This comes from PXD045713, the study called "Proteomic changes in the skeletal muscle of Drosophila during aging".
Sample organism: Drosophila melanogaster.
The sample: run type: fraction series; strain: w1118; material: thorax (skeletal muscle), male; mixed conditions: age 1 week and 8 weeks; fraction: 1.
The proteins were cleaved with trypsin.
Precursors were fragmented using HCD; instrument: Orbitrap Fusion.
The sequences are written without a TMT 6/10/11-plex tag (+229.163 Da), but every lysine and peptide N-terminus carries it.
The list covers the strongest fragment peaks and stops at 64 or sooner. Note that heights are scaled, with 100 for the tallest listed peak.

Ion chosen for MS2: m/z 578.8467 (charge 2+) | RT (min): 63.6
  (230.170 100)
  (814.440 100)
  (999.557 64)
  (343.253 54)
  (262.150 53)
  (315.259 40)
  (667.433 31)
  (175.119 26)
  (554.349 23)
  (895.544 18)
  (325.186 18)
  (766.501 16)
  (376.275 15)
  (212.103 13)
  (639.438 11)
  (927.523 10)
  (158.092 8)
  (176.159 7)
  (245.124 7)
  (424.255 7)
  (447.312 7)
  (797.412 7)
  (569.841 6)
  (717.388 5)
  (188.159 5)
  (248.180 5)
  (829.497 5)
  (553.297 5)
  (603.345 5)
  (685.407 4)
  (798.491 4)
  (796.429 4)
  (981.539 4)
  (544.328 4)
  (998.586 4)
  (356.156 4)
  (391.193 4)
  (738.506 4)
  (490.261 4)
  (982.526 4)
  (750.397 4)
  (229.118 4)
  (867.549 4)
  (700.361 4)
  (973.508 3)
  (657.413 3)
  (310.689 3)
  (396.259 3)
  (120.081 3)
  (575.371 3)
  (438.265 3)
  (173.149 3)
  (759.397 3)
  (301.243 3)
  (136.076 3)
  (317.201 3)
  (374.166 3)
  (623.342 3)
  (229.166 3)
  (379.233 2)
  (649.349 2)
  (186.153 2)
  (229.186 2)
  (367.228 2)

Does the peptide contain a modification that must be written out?
No modification to report.

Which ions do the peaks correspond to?
175.119 -> y1 +R; 262.150 -> y2 +S; 391.193 -> y3 +E; 490.261 -> y4 +V; 603.345 -> y5 +L; 717.388 -> y6 +N; 814.440 -> y7 +P; 343.253 -> b1 +L; 554.349 -> b3 +PN; 667.433 -> b4 +L; 766.501 -> b5 +V; 895.544 -> b6 +E; 158.092 -> y1-NH3; 245.124 -> y2-NH3; 374.166 -> y3-NH3; 700.361 -> y6-NH3; 796.429 -> y7-H2O; 797.412 -> y7-NH3; 315.259 -> a1; 639.438 -> a4; 738.506 -> a5; 867.549 -> a6; 569.841 -> p-H2O(2+); 212.103 -> int PN; 229.118 -> int VE; 325.186 -> int PNL; 424.255 -> int PNLV; 553.297 -> int PNLVE; 230.170 -> intact tag

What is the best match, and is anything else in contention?
LPNLVESR (confident)

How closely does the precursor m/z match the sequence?
We calculate m/z 578.8480, so the error is -2.3 ppm.